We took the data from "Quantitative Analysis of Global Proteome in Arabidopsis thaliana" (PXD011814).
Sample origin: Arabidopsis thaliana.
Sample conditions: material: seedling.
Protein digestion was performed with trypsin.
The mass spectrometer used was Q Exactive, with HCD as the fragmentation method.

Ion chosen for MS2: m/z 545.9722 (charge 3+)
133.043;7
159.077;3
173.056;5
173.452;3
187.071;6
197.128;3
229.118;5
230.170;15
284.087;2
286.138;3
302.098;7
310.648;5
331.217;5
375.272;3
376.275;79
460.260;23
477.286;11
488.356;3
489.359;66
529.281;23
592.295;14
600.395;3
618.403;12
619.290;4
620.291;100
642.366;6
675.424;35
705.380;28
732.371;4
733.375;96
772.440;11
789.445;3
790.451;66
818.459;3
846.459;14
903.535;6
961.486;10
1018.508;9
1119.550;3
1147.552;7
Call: [TMT6plex]-TEC[Carbamidomethyl]LIDGELK[TMT6plex]
Probability correct: 99%
Mods: a TMT 6/10/11-plex tag on the N-terminus, carbamidomethylation on C3 and a TMT 6/10/11-plex tag on K10 | Elemental formula: C65[13C]8H124N14[15N]2O23S | Calculated mass: 1634.8955 Da | Explained intensity: 90% | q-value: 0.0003
Peak identities: 133.04 = imm. C(cam), 159.08 = int. GE-CO, 173.06 = int. DG, 187.07 = int. GE, 229.12 = int. ID, 230.17 = tag ion, 284.09 = int. DGE-H2O, 286.14 = int. IDG, 302.10 = int. DGE, 331.22 = b1, 376.28 = y1, 460.26 = b2, 489.36 = y2, 592.30 = a3, 600.40 = y3-H2O, 618.40 = y3, 620.29 = b3, 675.42 = y4, 705.38 = a4, 733.38 = b4, 772.44 = y5-H2O, 790.45 = y5, 818.46 = p^2+, 846.46 = b5, 903.54 = y6, 961.49 = b6, 1018.51 = b7, 1119.55 = a8, 1147.55 = b8